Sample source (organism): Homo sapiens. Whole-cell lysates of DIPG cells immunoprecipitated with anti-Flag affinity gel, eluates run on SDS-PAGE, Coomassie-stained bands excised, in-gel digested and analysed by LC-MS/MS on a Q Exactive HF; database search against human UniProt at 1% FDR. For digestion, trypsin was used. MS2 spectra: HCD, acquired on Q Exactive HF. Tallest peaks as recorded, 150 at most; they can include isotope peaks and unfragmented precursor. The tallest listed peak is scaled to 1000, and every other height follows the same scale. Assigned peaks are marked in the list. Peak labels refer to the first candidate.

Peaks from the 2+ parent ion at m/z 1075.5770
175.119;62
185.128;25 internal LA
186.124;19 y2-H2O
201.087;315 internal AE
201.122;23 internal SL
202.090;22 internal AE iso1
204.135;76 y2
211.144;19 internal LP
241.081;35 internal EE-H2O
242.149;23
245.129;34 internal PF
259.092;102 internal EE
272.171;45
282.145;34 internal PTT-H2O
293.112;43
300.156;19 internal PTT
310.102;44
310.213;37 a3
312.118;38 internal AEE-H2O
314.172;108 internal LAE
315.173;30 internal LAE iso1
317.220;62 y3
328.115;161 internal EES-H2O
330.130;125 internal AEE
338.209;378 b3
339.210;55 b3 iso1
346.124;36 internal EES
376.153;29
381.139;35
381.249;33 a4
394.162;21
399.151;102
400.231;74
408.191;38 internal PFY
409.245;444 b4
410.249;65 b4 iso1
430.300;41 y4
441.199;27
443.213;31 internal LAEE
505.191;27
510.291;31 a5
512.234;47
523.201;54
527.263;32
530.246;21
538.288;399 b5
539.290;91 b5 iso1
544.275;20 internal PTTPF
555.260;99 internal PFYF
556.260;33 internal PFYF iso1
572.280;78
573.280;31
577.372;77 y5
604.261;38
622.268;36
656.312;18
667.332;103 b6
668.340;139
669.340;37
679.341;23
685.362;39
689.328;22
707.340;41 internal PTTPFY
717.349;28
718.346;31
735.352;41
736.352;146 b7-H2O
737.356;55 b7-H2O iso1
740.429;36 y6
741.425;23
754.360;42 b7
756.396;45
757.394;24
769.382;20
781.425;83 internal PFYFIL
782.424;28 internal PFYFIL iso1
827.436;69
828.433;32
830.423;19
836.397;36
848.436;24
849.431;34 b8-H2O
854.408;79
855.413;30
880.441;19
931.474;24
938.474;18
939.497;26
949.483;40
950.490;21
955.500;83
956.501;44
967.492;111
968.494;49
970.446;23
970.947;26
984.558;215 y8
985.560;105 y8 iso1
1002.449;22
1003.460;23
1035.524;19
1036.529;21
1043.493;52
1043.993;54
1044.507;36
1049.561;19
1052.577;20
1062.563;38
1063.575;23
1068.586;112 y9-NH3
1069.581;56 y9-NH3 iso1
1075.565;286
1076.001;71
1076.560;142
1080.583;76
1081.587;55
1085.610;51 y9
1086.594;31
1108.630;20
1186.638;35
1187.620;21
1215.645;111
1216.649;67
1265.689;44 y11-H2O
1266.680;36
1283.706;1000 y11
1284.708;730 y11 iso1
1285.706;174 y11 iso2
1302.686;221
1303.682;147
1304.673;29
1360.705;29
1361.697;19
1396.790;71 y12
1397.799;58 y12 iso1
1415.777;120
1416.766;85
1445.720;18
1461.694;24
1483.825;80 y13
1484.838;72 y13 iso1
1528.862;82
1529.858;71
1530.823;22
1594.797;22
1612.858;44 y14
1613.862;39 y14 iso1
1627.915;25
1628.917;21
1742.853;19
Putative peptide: Q[-17.0265]LLAEESLPTTPFYFILGK
Posterior probability: 60%
Measured neutral mass: 2149.139 Da